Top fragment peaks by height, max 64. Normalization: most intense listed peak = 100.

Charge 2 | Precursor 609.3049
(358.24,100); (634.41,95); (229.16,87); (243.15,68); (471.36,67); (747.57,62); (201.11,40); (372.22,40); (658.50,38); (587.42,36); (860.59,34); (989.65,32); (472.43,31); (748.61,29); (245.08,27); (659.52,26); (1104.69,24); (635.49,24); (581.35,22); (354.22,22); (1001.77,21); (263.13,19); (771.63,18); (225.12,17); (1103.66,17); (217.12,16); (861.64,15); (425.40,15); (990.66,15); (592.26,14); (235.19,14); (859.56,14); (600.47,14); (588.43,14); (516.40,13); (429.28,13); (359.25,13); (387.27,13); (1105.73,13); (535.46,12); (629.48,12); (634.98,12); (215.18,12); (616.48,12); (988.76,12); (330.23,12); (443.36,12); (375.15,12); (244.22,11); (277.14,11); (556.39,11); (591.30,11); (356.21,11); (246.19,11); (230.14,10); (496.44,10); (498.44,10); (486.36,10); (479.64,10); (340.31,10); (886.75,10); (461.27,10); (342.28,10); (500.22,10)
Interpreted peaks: 201.11 a2 | 229.16 b2 | 243.15 y2 | 330.23 a3 | 340.31 b3-H2O | 354.22 y3-H2O | 358.24 b3 | 359.25 b3 iso1 | 372.22 y3 | 443.36 a4 | 471.36 y4 or b4 | 600.47 precursor-H2O++ | 634.41 y5 | 747.57 y6 | 748.61 y6 iso1 | 860.59 y7 | 861.64 y7 iso1 | 989.65 y8 | 990.66 y8 iso1 | 1104.69 y9 | 1105.73 y9 iso1
Leading candidate: LDELIYVESH
Conf.: 99%
Modifications: none; Precursor error: -1.9 ppm; Explained intensity: 55%; Bond coverage: 7 of 9; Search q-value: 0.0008; Protein: Phosphoribulokinase, chloroplastic (At1g32060, P25697); Position in protein: 326-335; Protein's organism: Arabidopsis thaliana; Neutral mass: 1216.595 Da; Termini: one end was not made by the enzyme

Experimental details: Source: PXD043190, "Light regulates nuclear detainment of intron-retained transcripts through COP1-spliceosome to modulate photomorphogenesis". Source organism: Arabidopsis thaliana. Conditions of this sample: genotype: DCS4 overexpression (Flag tag); treatment: immunoprecipitation bait DCS4 (Flag tag). Peptides were produced with trypsin as the protease. Fragmentation: HCD; instrument: Orbitrap Fusion. The fragment scans are low resolution (about ±0.5 m/z).